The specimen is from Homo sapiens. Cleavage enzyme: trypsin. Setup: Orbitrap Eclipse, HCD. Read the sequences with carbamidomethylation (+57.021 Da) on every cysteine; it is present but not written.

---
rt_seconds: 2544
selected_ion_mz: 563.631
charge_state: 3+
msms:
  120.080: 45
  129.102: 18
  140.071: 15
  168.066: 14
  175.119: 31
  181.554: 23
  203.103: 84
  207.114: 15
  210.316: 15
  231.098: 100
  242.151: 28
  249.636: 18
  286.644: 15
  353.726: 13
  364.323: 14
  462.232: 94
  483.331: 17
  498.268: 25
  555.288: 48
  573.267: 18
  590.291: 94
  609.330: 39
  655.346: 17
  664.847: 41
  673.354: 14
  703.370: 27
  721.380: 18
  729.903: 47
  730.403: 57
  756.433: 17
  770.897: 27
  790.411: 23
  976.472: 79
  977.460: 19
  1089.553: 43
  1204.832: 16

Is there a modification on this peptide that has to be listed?
No reportable modification.

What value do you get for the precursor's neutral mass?
1687.871 Da = 3 × (m/z − 1.00728).

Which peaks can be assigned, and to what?
175.119 y1
462.232 y4
590.291 y5
703.370 y6
790.411 y7
976.472 y9
1089.553 y10
609.330 y11(2+)
673.354 y12(2+)
729.903 y13(2+)
231.098 b2
573.267 y5-NH3
286.644 y5-H2O(2+)
664.847 y12-NH3(2+)
721.380 y13-NH3(2+)
203.103 a2
242.151 internal-LQ
483.331 internal-LQKL
730.403 y13(2+)+i

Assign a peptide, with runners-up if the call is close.
TELQKLGESLQSAER (99%)

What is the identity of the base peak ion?
Peak m/z 231.098 -> b2: the first 2 residues (TE), charge 1+.

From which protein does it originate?
Kinesin-like protein KIF20A (KIF20A, O95235), residues 746 to 760.